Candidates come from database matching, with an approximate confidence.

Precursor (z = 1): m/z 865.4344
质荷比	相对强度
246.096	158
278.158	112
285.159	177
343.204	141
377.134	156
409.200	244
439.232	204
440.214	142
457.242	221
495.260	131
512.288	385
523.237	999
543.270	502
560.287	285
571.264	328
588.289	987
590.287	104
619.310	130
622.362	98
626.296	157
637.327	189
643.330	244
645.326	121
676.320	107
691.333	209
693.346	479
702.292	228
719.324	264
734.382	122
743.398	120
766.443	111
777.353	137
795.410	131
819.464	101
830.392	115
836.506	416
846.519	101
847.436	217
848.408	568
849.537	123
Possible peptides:
1) ATGLNMMK [99%]
Modifications: none
Chemical formula: C35H64N10O11S2
Monoisotopic mass: 864.4197 Da
Precursor mass error: +8.5 ppm
Explained intensity: 66%
Protein's organism: Homo sapiens
Neutral mass: 864.427 Da
Residues whose order the peaks leave open: A1-T2, G3-L4
Peak annotations:
| m/z | ion |
|---|---|
| 523.237 | y4 |
| 588.289 | b6 |
| 848.408 | parent-NH3 |
| 693.346 | y6 |
| 571.264 | b6-NH3 |
| 560.287 | a6 |
| 719.324 | b7 |
| 409.200 | y3 |
| 702.292 | b7-NH3 |
| 457.242 | b5 |
| 847.436 | parent-H2O |
| 691.333 | a7 |
| 439.232 | b5-H2O |
| 285.159 | GLN internal |
| 246.096 | NM internal |
| 377.134 | NMM internal |
| 440.214 | b5-NH3 |
| 343.204 | b4 |
| 777.353 | y7-NH3 |
| 619.310 | y5-NH3 |
| 278.158 | y2 |
| 676.320 | y6-NH3 |

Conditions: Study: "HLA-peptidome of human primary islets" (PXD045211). Species: Homo sapiens. Sample details: material: pancreatic islets; clinical group: non-diabetic donor; treatment: none (untreated); extract: HLA class I-bound peptides (W6/32 immunoprecipitation). Digestion: none; peptides measured without protease treatment. Which instrument? timsTOF SCP.